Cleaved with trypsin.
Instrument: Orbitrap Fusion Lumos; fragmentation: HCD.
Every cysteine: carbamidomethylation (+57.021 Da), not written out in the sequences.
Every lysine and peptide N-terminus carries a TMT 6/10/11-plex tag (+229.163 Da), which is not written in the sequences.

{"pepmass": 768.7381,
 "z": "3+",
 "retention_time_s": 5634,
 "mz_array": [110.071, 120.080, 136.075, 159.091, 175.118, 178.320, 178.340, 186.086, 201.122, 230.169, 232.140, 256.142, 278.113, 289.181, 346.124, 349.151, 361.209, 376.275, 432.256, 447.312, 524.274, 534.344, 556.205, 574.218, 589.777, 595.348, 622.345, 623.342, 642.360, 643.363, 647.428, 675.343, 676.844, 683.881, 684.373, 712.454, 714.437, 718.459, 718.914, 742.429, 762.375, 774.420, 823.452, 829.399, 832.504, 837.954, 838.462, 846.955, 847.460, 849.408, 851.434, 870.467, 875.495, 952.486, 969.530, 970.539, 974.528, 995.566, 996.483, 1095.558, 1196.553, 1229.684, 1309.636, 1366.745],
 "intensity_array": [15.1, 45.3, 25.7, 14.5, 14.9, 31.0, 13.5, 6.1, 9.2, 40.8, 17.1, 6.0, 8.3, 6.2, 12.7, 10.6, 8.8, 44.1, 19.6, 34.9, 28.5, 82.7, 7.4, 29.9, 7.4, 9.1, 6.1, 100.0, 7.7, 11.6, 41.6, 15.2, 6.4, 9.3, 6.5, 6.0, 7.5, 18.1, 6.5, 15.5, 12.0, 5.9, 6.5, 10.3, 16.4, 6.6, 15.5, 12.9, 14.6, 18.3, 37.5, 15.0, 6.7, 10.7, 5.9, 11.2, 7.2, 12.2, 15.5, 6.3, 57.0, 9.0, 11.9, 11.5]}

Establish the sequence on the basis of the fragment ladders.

For precursor m/z 768.7381 and charge 3+: neutral mass 2303.192 Da.

The y ions, taken from the C-terminus, build up from water plus a proton (19.018):
y1 376.275: +357.257 = K(+229.16)
y2 447.312: +71.037 = A
y3 534.344: +87.032 = S
y4 647.428: +113.084 = L/I
y5 718.459: +71.031 = A
y6 832.504: +114.045 = N
y7 995.566: +163.062 = Y
Gap between the last y ion and the whole peptide (MH+): 1308.63 = a gap, left open

b series, N-terminal end first, starting from the mass of a proton (1.007):
b1 361.209: +360.202 = M with the terminal +229.16
b2 524.274: +163.065 = Y
b3 623.342: +99.068 = V
b5 851.434: +228.092 = a gap that may be D + L/I, or E + V, or M + P, or N + N (this step gives no order)
b6 952.486: +101.052 = T
b8 1196.553: +244.067 = a gap that may be D + E (this step gives no order)
b9 1309.636: +113.083 = L/I

Sequence with mass gaps: MYV[228.092 Da]T[244.067 Da]LYNALSAK. L = Leu or Ile.

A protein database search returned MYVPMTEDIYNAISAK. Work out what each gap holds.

PM weighs 228.093, for the gap of 228.092.
ED weighs 244.070, for the gap of 244.067.
Peptide mass: 2303.195 Da (calculated).

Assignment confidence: 99%
Peak identities: 136.075 = imm Y, 186.086 = int(NA), 201.122 = int(IS), 230.169 = cleaved tag, 278.113 = int(YN), 346.124 = int(TED), 349.151 = int(YNA), 361.209 = b1, 376.275 = y1, 447.312 = y2, 524.274 = b2, 534.344 = y3, 574.218 = int(PMTED), 595.348 = a3, 623.342 = b3, 647.428 = y4, 718.459 = y5, 832.504 = y6, 851.434 = b5, 952.486 = b6, 995.566 = y7, 1196.553 = b8, 1309.636 = b9